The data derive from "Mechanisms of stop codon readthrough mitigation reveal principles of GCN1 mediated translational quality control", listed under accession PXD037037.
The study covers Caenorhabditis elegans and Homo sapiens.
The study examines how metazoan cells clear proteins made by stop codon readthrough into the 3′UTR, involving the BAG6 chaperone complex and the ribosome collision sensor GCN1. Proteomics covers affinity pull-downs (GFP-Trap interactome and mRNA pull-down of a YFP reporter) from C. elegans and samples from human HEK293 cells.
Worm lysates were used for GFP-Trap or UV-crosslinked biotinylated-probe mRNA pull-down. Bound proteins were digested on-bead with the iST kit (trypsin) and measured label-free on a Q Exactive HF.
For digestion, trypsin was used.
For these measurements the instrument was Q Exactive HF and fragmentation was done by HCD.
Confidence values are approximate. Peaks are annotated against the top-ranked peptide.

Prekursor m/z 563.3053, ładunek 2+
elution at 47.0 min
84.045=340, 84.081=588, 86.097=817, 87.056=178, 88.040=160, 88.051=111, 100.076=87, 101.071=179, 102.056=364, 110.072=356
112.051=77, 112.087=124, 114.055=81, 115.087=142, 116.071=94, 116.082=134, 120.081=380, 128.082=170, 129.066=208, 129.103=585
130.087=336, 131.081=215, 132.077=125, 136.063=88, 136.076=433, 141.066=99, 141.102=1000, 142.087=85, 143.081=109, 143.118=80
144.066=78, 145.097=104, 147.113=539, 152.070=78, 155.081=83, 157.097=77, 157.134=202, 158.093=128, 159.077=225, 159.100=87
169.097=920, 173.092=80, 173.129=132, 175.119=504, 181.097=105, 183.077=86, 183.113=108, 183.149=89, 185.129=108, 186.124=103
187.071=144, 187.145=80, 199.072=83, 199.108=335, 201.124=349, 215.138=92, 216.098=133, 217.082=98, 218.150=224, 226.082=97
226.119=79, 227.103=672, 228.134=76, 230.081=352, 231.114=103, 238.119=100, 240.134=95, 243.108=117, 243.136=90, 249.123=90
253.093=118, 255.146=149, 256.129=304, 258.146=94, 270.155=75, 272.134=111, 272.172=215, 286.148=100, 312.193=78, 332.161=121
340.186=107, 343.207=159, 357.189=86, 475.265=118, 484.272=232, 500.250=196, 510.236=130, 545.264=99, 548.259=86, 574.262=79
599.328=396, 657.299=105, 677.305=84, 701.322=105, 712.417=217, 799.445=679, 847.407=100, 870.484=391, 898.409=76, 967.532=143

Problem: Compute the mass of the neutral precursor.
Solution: The value is 1124.596 Da, the product of (m/z − 1.00728) and 2.

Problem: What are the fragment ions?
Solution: 86.097 immonium L/I; 87.056 immonium N; 112.087 immonium R-17; 131.081 a2; 141.066 b2-18; 158.093 y1-17; 159.077 b2; 175.119 y1; 228.134 a3; 238.119 b3-18; 240.134 int(APA); 255.146 y2-17; 256.129 b3; 272.172 y2; 475.265 y9-18^2; 484.272 y9^2; 599.328 y5; 712.417 y6; 799.445 y7; 870.484 y8; 967.532 y9

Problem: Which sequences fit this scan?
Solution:
1. SAPASLVNNPR (firm)

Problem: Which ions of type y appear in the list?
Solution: y1, y2, y5, y6, y7, y8 and y9.

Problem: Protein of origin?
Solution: Monoglyceride lipase faah-4 (faah-4, Q9U217, Caenorhabditis elegans), residues 62 to 72.

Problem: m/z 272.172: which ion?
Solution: That peak, m/z 272.172, is y2: the last 2 residues (PR), charge 1+.